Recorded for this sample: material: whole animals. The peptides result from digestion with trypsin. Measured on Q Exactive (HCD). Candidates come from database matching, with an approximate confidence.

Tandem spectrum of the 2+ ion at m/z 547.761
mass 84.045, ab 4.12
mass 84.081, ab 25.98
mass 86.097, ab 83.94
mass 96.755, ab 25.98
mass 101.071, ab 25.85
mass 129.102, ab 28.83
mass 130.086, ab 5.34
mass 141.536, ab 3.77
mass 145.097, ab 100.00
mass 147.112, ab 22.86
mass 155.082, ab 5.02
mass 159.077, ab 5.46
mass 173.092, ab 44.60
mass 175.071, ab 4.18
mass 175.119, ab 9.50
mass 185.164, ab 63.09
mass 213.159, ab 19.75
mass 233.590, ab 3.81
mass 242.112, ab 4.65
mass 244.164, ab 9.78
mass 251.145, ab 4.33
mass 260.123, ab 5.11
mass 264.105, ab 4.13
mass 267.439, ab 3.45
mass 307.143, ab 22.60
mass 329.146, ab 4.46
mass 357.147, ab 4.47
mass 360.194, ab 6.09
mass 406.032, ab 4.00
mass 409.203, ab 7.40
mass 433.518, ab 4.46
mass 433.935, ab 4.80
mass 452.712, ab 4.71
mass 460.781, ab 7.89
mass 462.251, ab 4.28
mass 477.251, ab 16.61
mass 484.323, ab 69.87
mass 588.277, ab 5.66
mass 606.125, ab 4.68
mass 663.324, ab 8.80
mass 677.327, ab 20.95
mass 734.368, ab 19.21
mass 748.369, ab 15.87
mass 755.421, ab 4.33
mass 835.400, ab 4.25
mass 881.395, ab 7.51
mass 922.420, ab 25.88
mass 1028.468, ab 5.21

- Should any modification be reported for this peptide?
  Yes; carbamidomethylation on C10.

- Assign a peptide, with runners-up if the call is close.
  TASSAAEGLC[Carbamidomethyl]K
Reliability: 0.99

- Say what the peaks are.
  - 145.10: a2
- 86.10: imm(L/I)
- 173.09: b2
- 129.10: y1-H2O
- 84.08: imm(K-NH3)
- 922.42: y9
- 147.11: y1
- 307.14: y2
- 677.33: y6
- 477.25: y4
- 748.37: y7
- 588.28: y5-H2O
- 159.08: int(AS)
- 130.09: y1-NH3
- 260.12: b3
- 155.08: b2-H2O
- 452.71: y9-H2O++
- 242.11: b3-H2O
- 329.15: b4-H2O
- 835.40: y8
- 175.07: int(SS)
- 84.05: imm(E-H2O)

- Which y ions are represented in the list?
  y1, y2, y4, y6, y7, y8 and y9.